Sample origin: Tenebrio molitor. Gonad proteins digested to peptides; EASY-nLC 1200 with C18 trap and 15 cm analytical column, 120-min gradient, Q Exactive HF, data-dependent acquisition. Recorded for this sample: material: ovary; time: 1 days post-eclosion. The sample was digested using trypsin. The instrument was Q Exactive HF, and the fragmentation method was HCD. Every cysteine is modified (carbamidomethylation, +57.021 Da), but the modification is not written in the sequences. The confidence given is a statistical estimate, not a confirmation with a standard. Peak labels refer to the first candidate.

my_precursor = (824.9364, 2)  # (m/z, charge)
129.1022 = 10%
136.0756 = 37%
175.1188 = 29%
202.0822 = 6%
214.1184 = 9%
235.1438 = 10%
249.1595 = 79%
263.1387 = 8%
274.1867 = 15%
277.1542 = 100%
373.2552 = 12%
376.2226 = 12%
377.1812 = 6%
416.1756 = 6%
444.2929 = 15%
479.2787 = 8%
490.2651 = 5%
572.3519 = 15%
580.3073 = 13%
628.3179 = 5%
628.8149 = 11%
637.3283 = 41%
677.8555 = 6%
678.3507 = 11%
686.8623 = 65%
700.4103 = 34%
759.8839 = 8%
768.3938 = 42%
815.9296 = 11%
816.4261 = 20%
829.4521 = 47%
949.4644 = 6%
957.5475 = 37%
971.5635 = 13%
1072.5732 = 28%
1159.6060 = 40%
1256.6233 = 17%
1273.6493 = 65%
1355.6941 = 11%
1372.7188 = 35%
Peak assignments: 175.1188 y(1), 274.1867 y(2), 373.2552 y(3), 444.2929 y(4), 572.3519 y(5), 700.4103 y(6), 829.4521 y(7), 957.5475 y(8), 479.2787 y(8)^2+, 1072.5732 y(9), 1159.6060 y(10), 580.3073 y(10)^2+, 1273.6493 y(11), 637.3283 y(11)^2+, 1372.7188 y(12), 686.8623 y(12)^2+, 768.3938 y(13)^2+, 277.1542 b(2), 376.2226 b(3), 490.2651 b(4), 949.4644 b(8), 1256.6233 y(11)-17, 628.3179 y(11)-18^2+, 628.8149 y(11)-17^2+, 1355.6941 y(12)-17, 677.8555 y(12)-18^2+, 678.3507 y(12)-17^2+, 759.8839 y(13)-17^2+, 249.1595 a(2), 815.9296 parent-18^2+, 816.4261 parent-17^2+, 202.0822 int(NS), 214.1184 int(VN), 235.1438 int(YV-28), 263.1387 int(YV), 377.1812 int(YVN), 416.1756 int(VNSD), 136.0756 imm(Y)
Peptide call: IYVNSDKEQQAVVR [0.99]
PTMs: none | Chemical formula: C71H117N21O24 | Monoisotopic mass: 1647.8580 Da | Precursor mass error: +0.1 ppm | Matched intensity: 98% | Cleavages seen: 13 of 13 | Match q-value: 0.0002 | Protein match: Uncharacterized protein (GEV33_014425, A0A8J6H507) | Stretches of unproven order: none